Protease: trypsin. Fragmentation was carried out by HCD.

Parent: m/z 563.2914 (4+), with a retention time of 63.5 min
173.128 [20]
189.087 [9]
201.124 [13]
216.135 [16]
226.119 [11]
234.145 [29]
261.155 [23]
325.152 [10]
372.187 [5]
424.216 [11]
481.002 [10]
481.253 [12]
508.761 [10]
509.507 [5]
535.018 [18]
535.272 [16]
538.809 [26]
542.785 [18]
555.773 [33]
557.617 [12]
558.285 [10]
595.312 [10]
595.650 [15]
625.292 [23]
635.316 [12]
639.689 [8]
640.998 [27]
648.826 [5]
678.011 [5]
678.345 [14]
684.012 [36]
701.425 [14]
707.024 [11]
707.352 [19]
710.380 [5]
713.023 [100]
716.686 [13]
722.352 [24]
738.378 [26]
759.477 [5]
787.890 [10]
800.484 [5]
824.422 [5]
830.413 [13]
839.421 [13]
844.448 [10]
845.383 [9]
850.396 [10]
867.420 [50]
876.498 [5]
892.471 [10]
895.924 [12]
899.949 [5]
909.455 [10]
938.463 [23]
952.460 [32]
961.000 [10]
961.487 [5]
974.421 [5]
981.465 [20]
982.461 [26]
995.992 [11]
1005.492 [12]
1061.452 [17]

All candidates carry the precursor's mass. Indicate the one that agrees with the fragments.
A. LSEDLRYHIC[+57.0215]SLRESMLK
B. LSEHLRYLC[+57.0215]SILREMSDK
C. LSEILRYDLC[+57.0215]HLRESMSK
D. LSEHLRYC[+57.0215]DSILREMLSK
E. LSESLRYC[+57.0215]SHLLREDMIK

D

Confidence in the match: high
Peak annotations: 173.128 a2, 201.124 b2, 216.135 y2-H2O, 234.145 y2, 481.002 y15++++, 481.253 y15++++ M+1, 535.018 y17++++, 535.272 y17++++ M+1, 538.809 y9++, 557.617 y13+++, 595.312 y14+++, 595.650 y14+++ M+1, 635.316 b15+++, 640.998 y15+++, 684.012 y16+++, 713.023 y17+++, 876.498 y7, 892.471 y14++, 952.460 b15++, 961.000 y15++